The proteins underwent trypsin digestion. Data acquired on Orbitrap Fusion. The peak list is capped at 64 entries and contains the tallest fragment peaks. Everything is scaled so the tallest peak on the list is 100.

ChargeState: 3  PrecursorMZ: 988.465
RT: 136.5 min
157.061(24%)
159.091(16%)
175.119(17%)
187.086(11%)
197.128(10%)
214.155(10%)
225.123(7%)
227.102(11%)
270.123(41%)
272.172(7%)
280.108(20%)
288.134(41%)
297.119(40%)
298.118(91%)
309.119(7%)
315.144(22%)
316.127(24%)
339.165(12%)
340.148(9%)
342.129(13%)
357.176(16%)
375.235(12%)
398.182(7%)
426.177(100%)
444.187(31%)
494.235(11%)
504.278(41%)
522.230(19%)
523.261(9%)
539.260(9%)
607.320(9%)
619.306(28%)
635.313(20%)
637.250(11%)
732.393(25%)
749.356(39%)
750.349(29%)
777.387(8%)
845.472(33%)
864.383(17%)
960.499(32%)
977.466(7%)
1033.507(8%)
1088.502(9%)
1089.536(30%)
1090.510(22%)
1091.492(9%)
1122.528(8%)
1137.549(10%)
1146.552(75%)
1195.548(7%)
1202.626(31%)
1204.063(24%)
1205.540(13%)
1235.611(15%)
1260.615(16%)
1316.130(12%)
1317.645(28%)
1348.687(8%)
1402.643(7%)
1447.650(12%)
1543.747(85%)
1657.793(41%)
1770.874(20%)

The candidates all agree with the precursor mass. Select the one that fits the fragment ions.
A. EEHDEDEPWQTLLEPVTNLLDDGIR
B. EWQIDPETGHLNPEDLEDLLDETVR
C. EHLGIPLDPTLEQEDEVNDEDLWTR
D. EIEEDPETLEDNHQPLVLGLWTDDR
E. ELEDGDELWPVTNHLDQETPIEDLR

Pick B, EWQIDPETGHLNPEDLEDLLDETVR. The matched b and y ions number 1 for A, 19 for B, 1 for C, 1 for D and 1 for E.

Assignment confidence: 99%
Peak identities: 175.119 y1, 375.235 y3, 504.278 y4, 619.306 y5, 732.393 y6, 845.472 y7, 960.499 y8, 1089.536 y9, 1202.626 y10, 1317.645 y11, 1543.747 y13, 1657.793 y14, 1770.874 y15, 1033.507 y18++, 1146.552 y20++, 1204.063 y21++, 1260.615 y22++, 316.127 b2, 444.187 b3, 1137.549 y20-H2O++, 1195.548 y21-NH3++, 1316.130 y23-NH3++, 298.118 b2-H2O, 426.177 b3-H2O, 539.260 b4-H2O, 1402.643 b12-H2O, 750.349 b13-H2O++, 288.134 a2, 227.102 internal-PE, 315.144 internal-WQ, 342.129 internal-DPE, 357.176 internal-QID, 522.230 internal-PETGH, 635.313 internal-PETGHL, 159.091 imm. W